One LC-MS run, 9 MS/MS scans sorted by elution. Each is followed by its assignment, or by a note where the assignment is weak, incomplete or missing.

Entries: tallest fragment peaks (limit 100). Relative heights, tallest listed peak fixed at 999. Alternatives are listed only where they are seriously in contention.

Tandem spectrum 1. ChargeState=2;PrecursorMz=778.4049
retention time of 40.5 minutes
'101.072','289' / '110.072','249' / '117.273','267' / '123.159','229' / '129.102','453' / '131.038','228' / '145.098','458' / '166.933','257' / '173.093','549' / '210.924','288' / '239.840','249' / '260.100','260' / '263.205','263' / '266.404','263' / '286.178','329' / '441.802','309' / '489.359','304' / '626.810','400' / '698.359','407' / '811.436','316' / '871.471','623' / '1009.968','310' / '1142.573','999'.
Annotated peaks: 1142.573 (y9), 173.093 (b2), 145.098 (a2), 129.102 (y1-H2O), 698.359 (y5), 626.810 (y10-H2O++), 286.178 (b3), 811.436 (y6), 101.072 (Imm-Q)
Peptide candidates:
1. TAIQTTEIKEYMK (prob. 90%)
Mass error: -0.7 ppm; Bonds covered: 5 of 12; Stretches of unproven order: T1-A2, T5-E7, K9-K13

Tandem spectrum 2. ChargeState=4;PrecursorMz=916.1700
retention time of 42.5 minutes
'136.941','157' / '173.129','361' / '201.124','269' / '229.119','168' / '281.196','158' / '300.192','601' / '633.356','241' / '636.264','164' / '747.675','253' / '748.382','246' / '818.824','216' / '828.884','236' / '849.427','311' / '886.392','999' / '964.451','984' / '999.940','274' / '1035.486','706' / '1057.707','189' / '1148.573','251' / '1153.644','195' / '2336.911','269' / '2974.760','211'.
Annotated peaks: none made
Peptide candidates: not identified
Several fragments fit a peptide of similar m/z: SLVEPKEDEKGDDVDDPENQNSALADTDASGGLTK (4+, m/z 915.67): 201.124 (b2), 300.192 (b3), 633.356 (y7), 748.382 (y8), 849.427 (y9), 1148.573 (y12)

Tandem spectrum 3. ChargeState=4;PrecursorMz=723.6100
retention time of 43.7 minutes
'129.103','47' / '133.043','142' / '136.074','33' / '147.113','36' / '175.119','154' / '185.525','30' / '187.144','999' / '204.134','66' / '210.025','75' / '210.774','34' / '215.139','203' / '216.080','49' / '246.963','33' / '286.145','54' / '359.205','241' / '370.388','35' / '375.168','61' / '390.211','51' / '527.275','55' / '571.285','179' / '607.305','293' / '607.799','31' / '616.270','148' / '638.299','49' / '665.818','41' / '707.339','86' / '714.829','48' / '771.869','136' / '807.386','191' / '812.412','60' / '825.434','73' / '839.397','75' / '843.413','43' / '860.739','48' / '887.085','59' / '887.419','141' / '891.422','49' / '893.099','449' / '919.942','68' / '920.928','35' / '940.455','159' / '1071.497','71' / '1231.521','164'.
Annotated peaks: 187.144 (a2), 893.099 (y25+++), 607.305 (y10++), 215.139 (b2), 807.386 (y14++), 175.119 (y1), 771.869 (y13++), 707.339 (y12++), 825.434 (b8), 919.942 (y17++), 527.275 (b10++), 891.422 (y16++), 860.739 (y24+++)
Peptide candidates:
1. TLPNGRDALDGPAAEAEPEHSFDGLRR (prob. 90%)
Mass error: +5.2 ppm; Bonds covered: 10 of 26; Stretches of unproven order: T1-L2, N4-A8, L9-D10, P12-A13, A16-E17, P18-R26

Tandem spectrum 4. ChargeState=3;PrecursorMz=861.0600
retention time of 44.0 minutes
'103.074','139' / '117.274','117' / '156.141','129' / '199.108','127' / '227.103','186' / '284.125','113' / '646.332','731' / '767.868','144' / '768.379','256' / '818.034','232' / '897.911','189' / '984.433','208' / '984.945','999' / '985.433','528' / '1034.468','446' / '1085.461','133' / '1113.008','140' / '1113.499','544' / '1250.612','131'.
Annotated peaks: none made
Peptide candidates: unknown

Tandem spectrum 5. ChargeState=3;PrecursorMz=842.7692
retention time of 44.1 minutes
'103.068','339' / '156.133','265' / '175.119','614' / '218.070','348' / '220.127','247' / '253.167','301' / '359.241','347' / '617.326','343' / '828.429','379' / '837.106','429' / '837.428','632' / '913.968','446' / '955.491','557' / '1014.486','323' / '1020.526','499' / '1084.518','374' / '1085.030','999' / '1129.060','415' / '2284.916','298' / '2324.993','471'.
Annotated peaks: 1085.030 (y18-NH3++), 175.119 (y1), 955.491 (b16++), 913.968 (y15++), 1129.060 (y19++), 828.429 (b7), 359.241 (y3), 617.326 (y5), 1014.486 (b9), 253.167 (b2-NH3)
Peptide candidates:
1. LRAETEQGEQQRQLLEEELAR (prob. 90%)
Mass error: +0.9 ppm; Bonds covered: 7 of 20; Stretches of unproven order: L1-R2, A3-E6, G8-E9, Q10-E16, L19-A20

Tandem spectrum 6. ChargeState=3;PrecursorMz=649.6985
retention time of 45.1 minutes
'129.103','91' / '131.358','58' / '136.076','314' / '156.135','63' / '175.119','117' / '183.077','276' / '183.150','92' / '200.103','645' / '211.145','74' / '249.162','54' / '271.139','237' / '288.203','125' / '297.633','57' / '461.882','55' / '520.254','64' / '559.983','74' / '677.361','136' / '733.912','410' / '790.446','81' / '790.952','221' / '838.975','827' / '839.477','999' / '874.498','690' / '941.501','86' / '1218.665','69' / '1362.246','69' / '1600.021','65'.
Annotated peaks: none made
Peptide candidates: no peptide assigned

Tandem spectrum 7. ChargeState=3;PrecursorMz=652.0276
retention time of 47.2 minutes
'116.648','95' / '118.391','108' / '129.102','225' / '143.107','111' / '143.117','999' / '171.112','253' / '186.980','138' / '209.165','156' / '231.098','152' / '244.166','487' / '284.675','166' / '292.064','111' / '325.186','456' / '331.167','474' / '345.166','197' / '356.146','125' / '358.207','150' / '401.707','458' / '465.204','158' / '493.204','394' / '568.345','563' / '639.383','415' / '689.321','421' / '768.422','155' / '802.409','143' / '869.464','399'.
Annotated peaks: 143.117 (a2), 568.345 (y5), 244.166 (y2), 325.186 (internal PLN), 689.321 (internal PEEHPV), 639.383 (y6), 869.464 (y8), 493.204 (internal PEEH), 171.112 (b2), 129.102 (y1-H2O), 284.675 (y5++), 768.422 (y7), 231.098 (internal TE), 358.207 (y3), 356.146 (internal PEE)
Peptide candidates:
1. VAPEEHPVLLTEAPLNPK (prob. 80%)
2. VAPDEHPILLTEAPLNPK (prob. 10%)

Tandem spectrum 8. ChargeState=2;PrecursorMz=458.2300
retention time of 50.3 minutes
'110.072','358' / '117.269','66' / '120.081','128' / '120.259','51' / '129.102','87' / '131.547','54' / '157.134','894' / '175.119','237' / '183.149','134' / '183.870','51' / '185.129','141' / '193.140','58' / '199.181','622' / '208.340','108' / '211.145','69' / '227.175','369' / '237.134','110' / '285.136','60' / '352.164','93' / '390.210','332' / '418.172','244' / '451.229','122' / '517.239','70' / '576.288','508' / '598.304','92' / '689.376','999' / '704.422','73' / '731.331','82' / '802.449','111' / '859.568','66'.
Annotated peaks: none made
Peptide candidates: no confident match

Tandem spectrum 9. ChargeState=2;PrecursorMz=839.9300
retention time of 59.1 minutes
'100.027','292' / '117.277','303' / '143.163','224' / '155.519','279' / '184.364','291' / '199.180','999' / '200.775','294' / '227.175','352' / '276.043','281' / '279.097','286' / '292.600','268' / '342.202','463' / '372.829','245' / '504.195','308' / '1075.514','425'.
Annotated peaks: 199.180 (a2), 342.202 (b3), 1075.514 (y11), 227.175 (b2), 279.097 (internal DY)
Peptide candidates:
1. LLDYVATVEDEAAAAK (prob. 60%)

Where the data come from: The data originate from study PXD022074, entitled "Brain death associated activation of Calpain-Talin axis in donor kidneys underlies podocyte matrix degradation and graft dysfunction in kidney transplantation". The sample under study is from Homo sapiens. The sample: run type: fraction series; material: kidney cortex biopsy, pooled; fraction: gel slice 03. Proteins were subjected to digestion with trypsin. For these measurements the instrument was Q Exactive HF.